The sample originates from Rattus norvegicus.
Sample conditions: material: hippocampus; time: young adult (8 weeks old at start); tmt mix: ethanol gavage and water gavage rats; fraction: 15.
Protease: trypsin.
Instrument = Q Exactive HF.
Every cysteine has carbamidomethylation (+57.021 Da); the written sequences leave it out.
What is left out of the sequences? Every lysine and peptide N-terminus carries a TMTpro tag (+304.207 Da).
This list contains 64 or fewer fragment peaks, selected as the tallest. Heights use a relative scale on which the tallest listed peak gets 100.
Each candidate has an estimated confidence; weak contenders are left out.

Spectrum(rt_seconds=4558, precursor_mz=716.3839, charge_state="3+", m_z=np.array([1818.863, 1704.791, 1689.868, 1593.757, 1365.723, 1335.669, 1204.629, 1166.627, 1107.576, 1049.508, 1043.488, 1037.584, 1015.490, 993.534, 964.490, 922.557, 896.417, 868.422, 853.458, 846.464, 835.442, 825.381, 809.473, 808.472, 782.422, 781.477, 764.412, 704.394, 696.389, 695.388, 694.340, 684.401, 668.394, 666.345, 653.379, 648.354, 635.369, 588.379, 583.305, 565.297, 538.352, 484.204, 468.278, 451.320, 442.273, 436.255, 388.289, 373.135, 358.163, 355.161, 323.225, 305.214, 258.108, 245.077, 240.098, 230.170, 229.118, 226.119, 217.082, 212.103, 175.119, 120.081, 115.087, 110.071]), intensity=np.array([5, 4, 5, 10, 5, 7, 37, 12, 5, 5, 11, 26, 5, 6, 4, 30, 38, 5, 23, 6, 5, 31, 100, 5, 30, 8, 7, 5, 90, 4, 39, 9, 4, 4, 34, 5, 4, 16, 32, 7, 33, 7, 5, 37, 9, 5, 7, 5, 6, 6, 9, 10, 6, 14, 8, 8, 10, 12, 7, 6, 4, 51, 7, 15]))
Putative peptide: YDLILDEQAEDSK
Confidence in the match: high, 99%
Mods: only the fixed ones
Formula: C82[13C]14H153N17[15N]4O33
Calculated monoisotopic mass: 2146.1291 Da
Precursor error: +0.4 ppm
Intensity explained: 58%
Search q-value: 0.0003
Organism: Rattus norvegicus
Precursor neutral mass: 2146.130 Da
Stretches of unproven order: none
Annotation: DE-CO internal at 217.08 | DL internal at 229.12 | EQ-H2O internal at 240.10 | DE internal at 245.08 | EQ internal at 258.11 | whole tag at 305.21 | LDE internal at 358.16 | DEQ internal at 373.14 | y(1) at 451.32 | b(1) at 468.28 | y(2) at 538.35 | b(2)-H2O at 565.30 | b(2) at 583.31 | y(3)-H2O at 635.37 | y(3) at 653.38 | a(3) at 668.39 | b(3) at 696.39 | y(4)-H2O at 764.41 | a(4) at 781.48 | y(4) at 782.42 | b(4) at 809.47 | y(5)-H2O at 835.44 | y(5) at 853.46 | b(5) at 922.56 | y(6)-NH3 at 964.49 | b(6) at 1037.58 | b(7) at 1166.63 | b(9) at 1365.72